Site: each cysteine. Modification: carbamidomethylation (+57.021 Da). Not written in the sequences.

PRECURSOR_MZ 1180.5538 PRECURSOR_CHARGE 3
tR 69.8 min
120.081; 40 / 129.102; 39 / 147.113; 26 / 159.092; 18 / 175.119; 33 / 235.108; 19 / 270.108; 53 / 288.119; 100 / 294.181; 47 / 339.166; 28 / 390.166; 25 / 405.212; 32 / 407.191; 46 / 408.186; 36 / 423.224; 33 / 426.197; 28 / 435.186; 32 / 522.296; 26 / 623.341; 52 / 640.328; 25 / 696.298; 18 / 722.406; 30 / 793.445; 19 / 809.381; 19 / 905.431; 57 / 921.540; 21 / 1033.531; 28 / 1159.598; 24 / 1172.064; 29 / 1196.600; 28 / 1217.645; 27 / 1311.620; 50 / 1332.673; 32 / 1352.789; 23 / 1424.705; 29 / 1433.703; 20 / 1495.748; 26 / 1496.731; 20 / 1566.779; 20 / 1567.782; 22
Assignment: ATDFFGGILM[Oxidation]NNTTDVEMAAIDCDKAVTVEFK (prob. 65%); alternatively ATDFFGGILMNNTTDVEM[Oxidation]AAIDCDKAVTVEFK (prob. 35%)
The fragments leave the site open.
Neutral mass: 3538.640 Da
Annotation, taking the likeliest candidate: [(147.113, "y1"), (294.181, "y2"), (423.224, "y3"), (522.296, "y4"), (623.341, "y5"), (722.406, "y6"), (793.445, "y7"), (921.540, "y8"), (1196.600, "y10"), (1311.620, "y11"), (1424.705, "y12"), (1495.748, "y13"), (1566.779, "y14"), (288.119, "b3"), (435.186, "b4"), (696.298, "b7"), (809.381, "b8"), (129.102, "y1-H2O"), (405.212, "y3-H2O"), (905.431, "y16-NH3 2+"), (270.108, "b3-H2O"), (407.191, "a4"), (120.081, "imm F"), (1567.782, "y14 isotope")]

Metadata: Sample species: Homo sapiens. Sample conditions: clinical group: histologically normal; time: fetal; material: testis; extract: basic reversed-phase peptide fractionation; method: basic reversed-phase fractionation, LTQ Orbitrap Elite; fraction: 23. Digestion: trypsin. The spectra were recorded with HCD fragmentation.